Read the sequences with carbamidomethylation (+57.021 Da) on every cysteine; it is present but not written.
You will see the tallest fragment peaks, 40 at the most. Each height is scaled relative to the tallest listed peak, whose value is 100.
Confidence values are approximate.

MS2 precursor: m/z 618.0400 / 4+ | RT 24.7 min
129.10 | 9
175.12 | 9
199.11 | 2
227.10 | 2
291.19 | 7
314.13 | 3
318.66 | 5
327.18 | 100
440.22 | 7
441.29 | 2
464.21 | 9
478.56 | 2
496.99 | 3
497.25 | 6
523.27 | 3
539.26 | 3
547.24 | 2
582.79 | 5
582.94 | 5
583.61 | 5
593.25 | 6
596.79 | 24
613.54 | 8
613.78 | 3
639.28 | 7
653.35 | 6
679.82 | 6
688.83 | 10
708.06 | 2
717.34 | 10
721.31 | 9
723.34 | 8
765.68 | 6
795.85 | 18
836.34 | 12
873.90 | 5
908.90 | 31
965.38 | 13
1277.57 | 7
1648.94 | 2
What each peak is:
  175.12 y1
  199.11 int(PE-CO)
  227.10 int(PE)
  314.13 int(EPS)
  318.66 b6-NH3++
  327.18 b6++
  440.22 b8++
  464.21 y4
  523.27 b10-H2O++
  547.24 y9++
  583.61 b16+++
  593.25 y5
  596.79 b11++
  613.54 prec-H2O++++
  613.78 prec-NH3++++
  639.28 y11++
  653.35 b6
  679.82 b13-H2O++
  688.83 b13++
  721.31 y6
  765.68 b21+++
  795.85 y14++
  836.34 y7
  908.90 y16++
  965.38 y8
  1277.57 y11
Best hit: RAGRPDPEPSEPSKEDQESSDR
Confidence: good, 90%
Alternative assignments: none
Modifications: none
Matched intensity: 83%
From protein: Capping protein-inhibiting regulator of actin dynamics (CRACD, Q6ZU35)
Species: Homo sapiens
Residues the ladder does not order: R1-D6, P7-E8, P9-E11, P12-S13, S19-D21

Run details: Organism of origin: Homo sapiens. Proteolytic enzyme: trypsin. The fragments were produced by HCD.